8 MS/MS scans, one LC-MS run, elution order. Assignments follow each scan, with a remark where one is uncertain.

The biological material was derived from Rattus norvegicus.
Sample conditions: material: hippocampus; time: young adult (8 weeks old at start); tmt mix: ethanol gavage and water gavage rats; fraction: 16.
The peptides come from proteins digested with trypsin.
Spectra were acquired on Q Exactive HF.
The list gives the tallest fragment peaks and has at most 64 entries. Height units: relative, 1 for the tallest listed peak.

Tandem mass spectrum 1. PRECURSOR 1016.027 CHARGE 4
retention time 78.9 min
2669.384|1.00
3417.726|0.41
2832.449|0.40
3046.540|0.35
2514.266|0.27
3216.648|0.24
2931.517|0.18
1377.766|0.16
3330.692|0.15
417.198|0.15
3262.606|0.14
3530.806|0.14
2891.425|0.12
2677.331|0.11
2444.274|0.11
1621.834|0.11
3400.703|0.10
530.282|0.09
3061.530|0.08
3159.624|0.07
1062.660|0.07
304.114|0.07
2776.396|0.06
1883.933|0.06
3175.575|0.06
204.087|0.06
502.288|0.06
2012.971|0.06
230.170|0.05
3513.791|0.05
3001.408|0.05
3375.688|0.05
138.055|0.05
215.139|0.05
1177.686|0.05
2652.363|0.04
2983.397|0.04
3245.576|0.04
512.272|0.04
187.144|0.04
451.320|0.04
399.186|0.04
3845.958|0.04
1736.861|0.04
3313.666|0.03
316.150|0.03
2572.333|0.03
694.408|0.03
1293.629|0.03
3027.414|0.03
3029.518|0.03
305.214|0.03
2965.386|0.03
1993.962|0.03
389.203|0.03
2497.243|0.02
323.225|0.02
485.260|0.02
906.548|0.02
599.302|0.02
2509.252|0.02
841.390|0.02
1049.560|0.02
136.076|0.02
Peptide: ITSDLLSNGIDVYPQK[+304.2071]EFDEDAEDRLVNEK[+304.2071] (90%)
Modifications: a TMTpro tag on K16 and a TMTpro tag on K30
Peak assignments:
2669.384|1.00 [none]
3417.726|0.41 [none]
2832.449|0.40 [none]
3046.540|0.35 [none]
2514.266|0.27 [none]
3216.648|0.24 [none]
2931.517|0.18 [none]
1377.766|0.16 [y9]
3330.692|0.15 [none]
417.198|0.15 [b4]
3262.606|0.14 [none]
3530.806|0.14 [none]
2891.425|0.12 [none]
2677.331|0.11 [none]
2444.274|0.11 [none]
1621.834|0.11 [y11]
3400.703|0.10 [y24-H2O]
530.282|0.09 [b5]
3061.530|0.08 [none]
3159.624|0.07 [none]
1062.660|0.07 [y6]
304.114|0.07 [internal TSD]
2776.396|0.06 [none]
1883.933|0.06 [y13]
3175.575|0.06 [none]
204.087|0.06 [none]
502.288|0.06 [a5]
2012.971|0.06 [y14]
230.170|0.05 [none]
3513.791|0.05 [y25-H2O]
3001.408|0.05 [none]
3375.688|0.05 [none]
138.055|0.05 [none]
215.139|0.05 [b2]
1177.686|0.05 [y7]
2652.363|0.04 [y17-H2O]
2983.397|0.04 [none]
3245.576|0.04 [none]
512.272|0.04 [b5-H2O]
187.144|0.04 [a2]
451.320|0.04 [y1]
399.186|0.04 [b4-H2O]
3845.958|0.04 [none]
1736.861|0.04 [y12]
3313.666|0.03 [y23-H2O]
316.150|0.03 [internal SDL]
2572.333|0.03 [none]
694.408|0.03 [y3]
1293.629|0.03 [none]
3027.414|0.03 [none]
3029.518|0.03 [y20-H2O]
305.214|0.03 [whole tag]
2965.386|0.03 [none]
1993.962|0.03 [none]
389.203|0.03 [a4]
2497.243|0.02 [none]
323.225|0.02 [none]
485.260|0.02 [none]
906.548|0.02 [none]
599.302|0.02 [none]
2509.252|0.02 [none]
841.390|0.02 [none]
1049.560|0.02 [internal PQK[+304.2071]EFD]
136.076|0.02 [imm Y]

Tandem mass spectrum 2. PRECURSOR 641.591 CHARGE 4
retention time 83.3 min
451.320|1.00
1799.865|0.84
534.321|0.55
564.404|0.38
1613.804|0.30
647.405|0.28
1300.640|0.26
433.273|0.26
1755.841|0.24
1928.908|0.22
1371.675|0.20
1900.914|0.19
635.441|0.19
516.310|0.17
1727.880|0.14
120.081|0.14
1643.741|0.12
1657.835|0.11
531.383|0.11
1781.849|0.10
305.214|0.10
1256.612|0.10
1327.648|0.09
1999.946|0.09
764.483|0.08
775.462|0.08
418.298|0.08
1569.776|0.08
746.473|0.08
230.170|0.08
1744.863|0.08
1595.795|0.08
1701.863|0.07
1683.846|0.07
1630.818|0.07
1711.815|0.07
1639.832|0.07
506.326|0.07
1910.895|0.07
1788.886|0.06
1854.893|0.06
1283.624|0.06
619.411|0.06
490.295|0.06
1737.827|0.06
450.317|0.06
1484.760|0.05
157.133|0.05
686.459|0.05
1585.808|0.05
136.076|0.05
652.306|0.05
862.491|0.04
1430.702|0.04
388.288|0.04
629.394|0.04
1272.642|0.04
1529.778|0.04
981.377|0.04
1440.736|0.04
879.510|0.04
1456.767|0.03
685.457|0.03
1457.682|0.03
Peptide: [+304.2071]-QTLQSATVEAIEADEAIK[+304.2071] + a calcium ion in place of two protons (+37.947 Da) (site open) (90%)
Protein: Protein phosphatase 3 catalytic subunit alpha (Ppp3ca, P63329)
Protein positions: 442-459
Taxon: Rattus norvegicus
Peak assignments:
451.320|1.00 [y1]
1799.865|0.84 [b14]
534.321|0.55 [b2]
564.404|0.38 [y2]
1613.804|0.30 [b12]
647.405|0.28 [b3]
1300.640|0.26 [b9]
433.273|0.26 [b1]
1755.841|0.24 [none]
1928.908|0.22 [b15]
1371.675|0.20 [b10]
1900.914|0.19 [a15]
635.441|0.19 [y3]
516.310|0.17 [b2-H2O]
1727.880|0.14 [none]
120.081|0.14 [none]
1643.741|0.12 [none]
1657.835|0.11 [none]
531.383|0.11 [none]
1781.849|0.10 [b14-H2O]
305.214|0.10 [whole tag]
1256.612|0.10 [none]
1327.648|0.09 [none]
1999.946|0.09 [b16]
764.483|0.08 [y4]
775.462|0.08 [b4]
418.298|0.08 [none]
1569.776|0.08 [none]
746.473|0.08 [y4-H2O]
230.170|0.08 [none]
1744.863|0.08 [none]
1595.795|0.08 [b12-H2O]
1701.863|0.07 [y13]
1683.846|0.07 [y13-H2O]
1630.818|0.07 [y12]
1711.815|0.07 [none]
1639.832|0.07 [none]
506.326|0.07 [a2]
1910.895|0.07 [b15-H2O]
1788.886|0.06 [y14]
1854.893|0.06 [none]
1283.624|0.06 [none]
619.411|0.06 [a3]
490.295|0.06 [none]
1737.827|0.06 [none]
450.317|0.06 [none]
1484.760|0.05 [b11]
157.133|0.05 [none]
686.459|0.05 [none]
1585.808|0.05 [a12]
136.076|0.05 [none]
652.306|0.05 [none]
862.491|0.04 [b5]
1430.702|0.04 [y10]
388.288|0.04 [none]
629.394|0.04 [b3-H2O]
1272.642|0.04 [a9]
1529.778|0.04 [y11]
981.377|0.04 [none]
1440.736|0.04 [none]
879.510|0.04 [y5]
1456.767|0.03 [a11]
685.457|0.03 [none]
1457.682|0.03 [none]

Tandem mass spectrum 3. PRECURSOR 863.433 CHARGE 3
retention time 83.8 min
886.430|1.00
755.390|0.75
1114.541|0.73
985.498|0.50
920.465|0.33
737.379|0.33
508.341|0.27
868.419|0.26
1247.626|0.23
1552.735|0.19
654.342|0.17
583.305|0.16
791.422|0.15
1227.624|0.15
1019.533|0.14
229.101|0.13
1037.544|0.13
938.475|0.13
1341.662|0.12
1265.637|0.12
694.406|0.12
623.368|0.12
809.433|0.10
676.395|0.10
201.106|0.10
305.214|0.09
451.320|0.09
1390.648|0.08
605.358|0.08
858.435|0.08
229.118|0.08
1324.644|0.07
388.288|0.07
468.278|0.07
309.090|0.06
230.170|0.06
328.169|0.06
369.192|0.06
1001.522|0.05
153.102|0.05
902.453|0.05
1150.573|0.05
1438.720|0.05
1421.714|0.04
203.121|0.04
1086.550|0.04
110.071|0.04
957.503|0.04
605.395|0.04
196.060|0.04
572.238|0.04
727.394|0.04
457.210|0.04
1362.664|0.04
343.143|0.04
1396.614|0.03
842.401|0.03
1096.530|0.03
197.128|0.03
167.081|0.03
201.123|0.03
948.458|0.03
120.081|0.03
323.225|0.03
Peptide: no peptide assigned

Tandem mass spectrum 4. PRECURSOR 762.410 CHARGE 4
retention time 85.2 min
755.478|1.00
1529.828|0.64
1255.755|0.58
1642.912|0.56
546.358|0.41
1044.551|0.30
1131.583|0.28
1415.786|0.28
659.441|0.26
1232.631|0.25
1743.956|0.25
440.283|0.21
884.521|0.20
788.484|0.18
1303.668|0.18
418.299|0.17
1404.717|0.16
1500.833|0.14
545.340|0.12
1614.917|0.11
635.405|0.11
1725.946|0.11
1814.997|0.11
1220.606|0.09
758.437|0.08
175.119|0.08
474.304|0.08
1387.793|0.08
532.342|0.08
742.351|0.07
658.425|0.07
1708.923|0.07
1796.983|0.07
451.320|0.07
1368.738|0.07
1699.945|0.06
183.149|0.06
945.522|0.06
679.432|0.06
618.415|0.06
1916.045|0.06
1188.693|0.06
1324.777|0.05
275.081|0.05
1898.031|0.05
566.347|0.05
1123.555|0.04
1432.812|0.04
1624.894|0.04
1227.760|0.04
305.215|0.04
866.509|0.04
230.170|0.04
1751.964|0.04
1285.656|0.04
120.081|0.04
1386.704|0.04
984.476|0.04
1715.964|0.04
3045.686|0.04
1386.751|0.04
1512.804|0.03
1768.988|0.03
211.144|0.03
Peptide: [+304.2071]-VQPEIEELDPSPSMPGQQVLDK[+304.2071] with an M+2 precursor (90%)
Modifications: a TMTpro tag on the N-terminus and a TMTpro tag on K22
Protein: Synaptotagmin-5 (Syt5, P47861)
Protein positions: 85-106
Taxon: Rattus norvegicus
Peak assignments:
755.478|1.00 [none]
1529.828|0.64 [none]
1255.755|0.58 [none]
1642.912|0.56 [none]
546.358|0.41 [none]
1044.551|0.30 [none]
1131.583|0.28 [none]
1415.786|0.28 [none]
659.441|0.26 [none]
1232.631|0.25 [none]
1743.956|0.25 [none]
440.283|0.21 [none]
884.521|0.20 [none]
788.484|0.18 [none]
1303.668|0.18 [none]
418.299|0.17 [none]
1404.717|0.16 [none]
1500.833|0.14 [none]
545.340|0.12 [none]
1614.917|0.11 [none]
635.405|0.11 [none]
1725.946|0.11 [none]
1814.997|0.11 [none]
1220.606|0.09 [none]
758.437|0.08 [b4]
175.119|0.08 [none]
474.304|0.08 [none]
1387.793|0.08 [none]
532.342|0.08 [b2]
742.351|0.07 [none]
658.425|0.07 [none]
1708.923|0.07 [none]
1796.983|0.07 [none]
451.320|0.07 [y1]
1368.738|0.07 [none]
1699.945|0.06 [none]
183.149|0.06 [none]
945.522|0.06 [none]
679.432|0.06 [y3]
618.415|0.06 [none]
1916.045|0.06 [none]
1188.693|0.06 [y8]
1324.777|0.05 [none]
275.081|0.05 [none]
1898.031|0.05 [none]
566.347|0.05 [y2]
1123.555|0.04 [none]
1432.812|0.04 [none]
1624.894|0.04 [none]
1227.760|0.04 [none]
305.215|0.04 [whole tag]
866.509|0.04 [none]
230.170|0.04 [none]
1751.964|0.04 [none]
1285.656|0.04 [none]
120.081|0.04 [none]
1386.704|0.04 [none]
984.476|0.04 [none]
1715.964|0.04 [none]
3045.686|0.04 [none]
1386.751|0.04 [none]
1512.804|0.03 [none]
1768.988|0.03 [none]
211.144|0.03 [none]

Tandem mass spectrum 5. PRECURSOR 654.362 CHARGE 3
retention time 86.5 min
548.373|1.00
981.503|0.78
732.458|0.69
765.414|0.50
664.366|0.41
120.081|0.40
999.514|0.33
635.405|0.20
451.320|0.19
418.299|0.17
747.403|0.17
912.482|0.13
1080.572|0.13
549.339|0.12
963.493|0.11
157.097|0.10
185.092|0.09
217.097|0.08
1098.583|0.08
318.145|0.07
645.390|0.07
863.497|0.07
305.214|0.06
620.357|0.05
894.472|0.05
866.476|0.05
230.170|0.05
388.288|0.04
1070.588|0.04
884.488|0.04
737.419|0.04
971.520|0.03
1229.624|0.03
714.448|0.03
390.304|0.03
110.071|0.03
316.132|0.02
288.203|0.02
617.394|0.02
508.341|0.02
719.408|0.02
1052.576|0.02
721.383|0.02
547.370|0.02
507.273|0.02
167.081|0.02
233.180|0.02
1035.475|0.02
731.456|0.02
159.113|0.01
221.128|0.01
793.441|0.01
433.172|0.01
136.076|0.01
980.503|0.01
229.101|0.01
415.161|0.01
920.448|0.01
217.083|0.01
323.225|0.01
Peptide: [+304.2071]-IMN[+0.9840]TFSVMPSPK[+304.2071] (99%)
Modifications: a TMTpro tag on the N-terminus, deamidation on N3 and a TMTpro tag on K12
Peak assignments:
548.373|1.00 [y2]
981.503|0.78 [b6-H2O]
732.458|0.69 [y4]
765.414|0.50 [b4]
664.366|0.41 [b3]
120.081|0.40 [imm F]
999.514|0.33 [b6]
635.405|0.20 [y3]
451.320|0.19 [y1]
418.299|0.17 [b1]
747.403|0.17 [b4-H2O]
912.482|0.13 [b5]
1080.572|0.13 [b7-H2O]
549.339|0.12 [b2]
963.493|0.11 [none]
157.097|0.10 [internal PS-CO]
185.092|0.09 [internal PS]
217.097|0.08 [none]
1098.583|0.08 [b7]
318.145|0.07 [none]
645.390|0.07 [none]
863.497|0.07 [y5]
305.214|0.06 [whole tag]
620.357|0.05 [none]
894.472|0.05 [b5-H2O]
866.476|0.05 [none]
230.170|0.05 [none]
388.288|0.04 [none]
1070.588|0.04 [a7]
884.488|0.04 [a5]
737.419|0.04 [a4]
971.520|0.03 [a6]
1229.624|0.03 [b8]
714.448|0.03 [y4-H2O]
390.304|0.03 [a1]
110.071|0.03 [none]
316.132|0.02 [internal MPS]
288.203|0.02 [none]
617.394|0.02 [y3-H2O]
508.341|0.02 [none]
719.408|0.02 [none]
1052.576|0.02 [none]
721.383|0.02 [none]
547.370|0.02 [none]
507.273|0.02 [none]
167.081|0.02 [internal PS-H2O]
233.180|0.02 [none]
1035.475|0.02 [none]
731.456|0.02 [none]
159.113|0.01 [none]
221.128|0.01 [none]
793.441|0.01 [none]
433.172|0.01 [none]
136.076|0.01 [none]
980.503|0.01 [none]
229.101|0.01 [internal MP]
415.161|0.01 [none]
920.448|0.01 [none]
217.083|0.01 [internal N[+0.9840]T]
323.225|0.01 [none]

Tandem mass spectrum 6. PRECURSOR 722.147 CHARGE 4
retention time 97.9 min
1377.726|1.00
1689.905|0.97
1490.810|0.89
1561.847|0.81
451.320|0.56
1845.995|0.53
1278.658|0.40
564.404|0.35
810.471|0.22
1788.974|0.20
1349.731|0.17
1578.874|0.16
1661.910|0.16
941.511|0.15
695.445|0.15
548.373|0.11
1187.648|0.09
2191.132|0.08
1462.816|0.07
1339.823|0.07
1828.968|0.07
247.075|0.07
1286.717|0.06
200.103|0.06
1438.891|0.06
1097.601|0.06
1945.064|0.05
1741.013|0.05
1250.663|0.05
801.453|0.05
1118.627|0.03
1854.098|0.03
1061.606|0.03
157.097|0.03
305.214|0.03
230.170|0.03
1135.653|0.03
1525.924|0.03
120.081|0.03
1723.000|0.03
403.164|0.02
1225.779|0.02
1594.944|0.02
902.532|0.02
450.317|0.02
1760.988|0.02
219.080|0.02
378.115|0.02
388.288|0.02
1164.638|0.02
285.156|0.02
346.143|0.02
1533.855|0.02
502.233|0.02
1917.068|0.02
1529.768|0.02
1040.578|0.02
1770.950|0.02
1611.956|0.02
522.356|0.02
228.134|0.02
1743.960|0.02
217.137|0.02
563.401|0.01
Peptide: [+304.2071]-QRPDLFGC[+57.0215]VIAQVGVMDMLK[+304.2071] (98%)
Modifications: a TMTpro tag on the N-terminus, carbamidomethylation on C8 and a TMTpro tag on K20
Protein: Prolyl endopeptidase (Prep, O70196)
Protein positions: 566-585
Taxon: Rattus norvegicus
Cleavage: one end was not made by the enzyme
Peak assignments:
1377.726|1.00 [b9]
1689.905|0.97 [b12]
1490.810|0.89 [b10]
1561.847|0.81 [b11]
451.320|0.56 [y1]
1845.995|0.53 [b14]
1278.658|0.40 [b8]
564.404|0.35 [y2]
810.471|0.22 [y4]
1788.974|0.20 [b13]
1349.731|0.17 [a9]
1578.874|0.16 [none]
1661.910|0.16 [a12]
941.511|0.15 [y5]
695.445|0.15 [y3]
548.373|0.11 [none]
1187.648|0.09 [none]
2191.132|0.08 [b17]
1462.816|0.07 [a10]
1339.823|0.07 [none]
1828.968|0.07 [b14-NH3]
247.075|0.07 [internal MD]
1286.717|0.06 [none]
200.103|0.06 [internal AQ]
1438.891|0.06 [none]
1097.601|0.06 [y7]
1945.064|0.05 [b15]
1741.013|0.05 [none]
1250.663|0.05 [a8]
801.453|0.05 [b4]
1118.627|0.03 [b7]
1854.098|0.03 [none]
1061.606|0.03 [b6]
157.097|0.03 [internal VG]
305.214|0.03 [whole tag]
230.170|0.03 [none]
1135.653|0.03 [none]
1525.924|0.03 [none]
120.081|0.03 [imm F]
1723.000|0.03 [none]
403.164|0.02 [internal GVMD]
1225.779|0.02 [none]
1594.944|0.02 [none]
902.532|0.02 [none]
450.317|0.02 [none]
1760.988|0.02 [a13]
219.080|0.02 [internal MD-CO]
378.115|0.02 [internal MDM]
388.288|0.02 [none]
1164.638|0.02 [none]
285.156|0.02 [internal QVG]
346.143|0.02 [internal VMD]
1533.855|0.02 [a11]
502.233|0.02 [none]
1917.068|0.02 [a15]
1529.768|0.02 [none]
1040.578|0.02 [y6]
1770.950|0.02 [b13-H2O]
1611.956|0.02 [none]
522.356|0.02 [none]
228.134|0.02 [internal QV]
1743.960|0.02 [none]
217.137|0.02 [none]
563.401|0.01 [none]

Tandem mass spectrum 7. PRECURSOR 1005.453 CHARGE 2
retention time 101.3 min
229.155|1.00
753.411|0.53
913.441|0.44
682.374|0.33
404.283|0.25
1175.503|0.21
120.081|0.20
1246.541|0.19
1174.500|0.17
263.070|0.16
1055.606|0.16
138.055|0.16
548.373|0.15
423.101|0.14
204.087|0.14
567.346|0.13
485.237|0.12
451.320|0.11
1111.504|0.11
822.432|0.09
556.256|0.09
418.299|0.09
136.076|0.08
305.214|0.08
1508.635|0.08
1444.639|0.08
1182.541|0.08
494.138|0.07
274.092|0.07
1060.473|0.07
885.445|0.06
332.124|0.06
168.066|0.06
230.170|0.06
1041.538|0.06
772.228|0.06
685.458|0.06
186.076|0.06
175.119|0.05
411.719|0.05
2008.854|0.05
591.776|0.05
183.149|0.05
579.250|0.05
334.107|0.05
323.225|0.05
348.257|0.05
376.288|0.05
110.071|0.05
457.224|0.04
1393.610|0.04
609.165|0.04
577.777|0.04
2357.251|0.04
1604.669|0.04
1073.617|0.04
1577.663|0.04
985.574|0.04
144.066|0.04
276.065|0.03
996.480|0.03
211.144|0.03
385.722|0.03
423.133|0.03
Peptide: [+304.2071]-VYDAC[+57.0215]M[+15.9949]DAFDC[+57.0215]LPL (99%)
Modifications: a TMTpro tag on the N-terminus, carbamidomethylation on C5, oxidation on M6 and carbamidomethylation on C11
Protein: Protein phosphatase 3 catalytic subunit alpha (Ppp3ca, P63329)
Protein positions: 174-187
Taxon: Rattus norvegicus
Cleavage: one end was not made by the enzyme
Peak assignments:
229.155|1.00 [y2]
753.411|0.53 [b4]
913.441|0.44 [b5]
682.374|0.33 [b3]
404.283|0.25 [b1]
1175.503|0.21 [b7]
120.081|0.20 [imm F]
1246.541|0.19 [b8]
1174.500|0.17 [none]
263.070|0.16 [internal M[+15.9949]D]
1055.606|0.16 [none]
138.055|0.16 [none]
548.373|0.15 [none]
423.101|0.14 [internal C[+57.0215]M[+15.9949]D]
204.087|0.14 [none]
567.346|0.13 [b2]
485.237|0.12 [none]
451.320|0.11 [none]
1111.504|0.11 [b7-CH4SO]
822.432|0.09 [none]
556.256|0.09 [none]
418.299|0.09 [none]
136.076|0.08 [imm Y]
305.214|0.08 [whole tag]
1508.635|0.08 [b10]
1444.639|0.08 [b10-CH4SO]
1182.541|0.08 [b8-CH4SO]
494.138|0.07 [internal DAC[+57.0215]M[+15.9949]]
274.092|0.07 [none]
1060.473|0.07 [b6]
885.445|0.06 [a5]
332.124|0.06 [none]
168.066|0.06 [none]
230.170|0.06 [none]
1041.538|0.06 [none]
772.228|0.06 [none]
685.458|0.06 [none]
186.076|0.06 [none]
175.119|0.05 [none]
411.719|0.05 [none]
2008.854|0.05 [none]
591.776|0.05 [none]
183.149|0.05 [none]
579.250|0.05 [none]
334.107|0.05 [internal M[+15.9949]DA]
323.225|0.05 [none]
348.257|0.05 [none]
376.288|0.05 [a1]
110.071|0.05 [none]
457.224|0.04 [none]
1393.610|0.04 [b9]
609.165|0.04 [none]
577.777|0.04 [none]
2357.251|0.04 [none]
1604.669|0.04 [b11-CH4SO]
1073.617|0.04 [none]
1577.663|0.04 [none]
985.574|0.04 [none]
144.066|0.04 [none]
276.065|0.03 [internal DC[+57.0215]]
996.480|0.03 [b6-CH4SO]
211.144|0.03 [y2-H2O]
385.722|0.03 [none]
423.133|0.03 [internal FDC[+57.0215]]

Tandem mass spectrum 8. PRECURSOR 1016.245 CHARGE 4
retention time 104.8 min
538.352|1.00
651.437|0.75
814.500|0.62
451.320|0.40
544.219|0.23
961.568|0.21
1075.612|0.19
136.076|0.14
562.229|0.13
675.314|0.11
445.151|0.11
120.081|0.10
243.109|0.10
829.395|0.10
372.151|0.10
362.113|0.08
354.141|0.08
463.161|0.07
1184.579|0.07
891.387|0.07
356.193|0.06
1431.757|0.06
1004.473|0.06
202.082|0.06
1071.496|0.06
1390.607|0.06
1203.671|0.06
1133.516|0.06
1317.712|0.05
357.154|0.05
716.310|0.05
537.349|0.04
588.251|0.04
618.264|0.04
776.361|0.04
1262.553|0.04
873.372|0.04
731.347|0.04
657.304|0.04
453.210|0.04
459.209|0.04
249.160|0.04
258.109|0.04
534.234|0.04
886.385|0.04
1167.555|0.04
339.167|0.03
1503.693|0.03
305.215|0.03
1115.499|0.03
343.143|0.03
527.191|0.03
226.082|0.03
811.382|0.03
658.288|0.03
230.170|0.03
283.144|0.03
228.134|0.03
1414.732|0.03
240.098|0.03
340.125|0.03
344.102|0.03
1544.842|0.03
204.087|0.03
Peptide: NSC[+57.0215]TVITDLEEQLNQLTEDNAELNNQNFYLSK[+304.2071] (99%)
Modifications: carbamidomethylation on C3 and a TMTpro tag on K32
Protein: Citron rho-interacting kinase (Cit, E9PSL7)
Protein positions: 982-1013
Taxon: Rattus norvegicus
Peak assignments:
538.352|1.00 [y2]
651.437|0.75 [y3]
814.500|0.62 [y4]
451.320|0.40 [y1]
544.219|0.23 [b5-H2O]
961.568|0.21 [y5]
1075.612|0.19 [y6]
136.076|0.14 [imm Y]
562.229|0.13 [b5]
675.314|0.11 [b6]
445.151|0.11 [b4-H2O]
120.081|0.10 [imm F]
243.109|0.10 [internal NQ]
829.395|0.10 [none]
372.151|0.10 [none]
362.113|0.08 [b3]
354.141|0.08 [none]
463.161|0.07 [b4]
1184.579|0.07 [none]
891.387|0.07 [b8]
356.193|0.06 [internal QLN]
1431.757|0.06 [y9]
1004.473|0.06 [b9]
202.082|0.06 [b2]
1071.496|0.06 [none]
1390.607|0.06 [b12]
1203.671|0.06 [y7]
1133.516|0.06 [b10]
1317.712|0.05 [y8]
357.154|0.05 [internal NNQ]
716.310|0.05 [none]
537.349|0.04 [none]
588.251|0.04 [none]
618.264|0.04 [none]
776.361|0.04 [b7]
1262.553|0.04 [b11]
873.372|0.04 [b8-H2O]
731.347|0.04 [none]
657.304|0.04 [b6-H2O]
453.210|0.04 [none]
459.209|0.04 [internal TDLE]
249.160|0.04 [none]
258.109|0.04 [internal EQ]
534.234|0.04 [a5]
886.385|0.04 [none]
1167.555|0.04 [none]
339.167|0.03 [none]
1503.693|0.03 [b13]
305.215|0.03 [whole tag]
1115.499|0.03 [b10-H2O]
343.143|0.03 [none]
527.191|0.03 [none]
226.082|0.03 [none]
811.382|0.03 [none]
658.288|0.03 [b6-NH3]
230.170|0.03 [none]
283.144|0.03 [none]
228.134|0.03 [internal LN]
1414.732|0.03 [y9-NH3]
240.098|0.03 [internal EQ-H2O]
340.125|0.03 [none]
344.102|0.03 [b3-H2O]
1544.842|0.03 [y10]
204.087|0.03 [none]